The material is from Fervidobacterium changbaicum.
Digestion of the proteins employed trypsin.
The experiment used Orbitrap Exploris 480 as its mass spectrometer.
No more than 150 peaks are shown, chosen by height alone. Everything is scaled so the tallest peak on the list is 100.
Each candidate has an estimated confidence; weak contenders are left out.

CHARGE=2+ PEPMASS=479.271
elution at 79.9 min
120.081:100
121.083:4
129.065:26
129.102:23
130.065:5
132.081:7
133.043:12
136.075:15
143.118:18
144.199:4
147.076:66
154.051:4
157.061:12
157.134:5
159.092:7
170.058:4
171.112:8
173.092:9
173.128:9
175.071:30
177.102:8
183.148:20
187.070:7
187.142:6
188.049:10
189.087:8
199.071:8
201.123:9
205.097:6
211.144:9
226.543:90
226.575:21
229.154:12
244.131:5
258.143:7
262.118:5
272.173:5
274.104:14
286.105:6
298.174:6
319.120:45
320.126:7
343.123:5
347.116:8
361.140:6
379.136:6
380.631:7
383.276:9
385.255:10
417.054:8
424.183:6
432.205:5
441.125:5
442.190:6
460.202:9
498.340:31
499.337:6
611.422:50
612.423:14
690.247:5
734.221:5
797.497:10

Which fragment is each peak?
- 229.15: y2
- 385.26: y3
- 498.34: y4
- 611.42: y5
- 797.50: y6
- 347.12: b2
- 460.20: b3
- 211.14: y2-H2O
- 442.19: b3-H2O
- 133.04: a1
- 319.12: a2
- 432.21: a3
- 383.28: int. ILR
- 159.09: imm W
- 320.13: a2 13C
- 612.42: y5 13C

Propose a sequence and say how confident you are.
C(+57.02)WILRPL, 0.98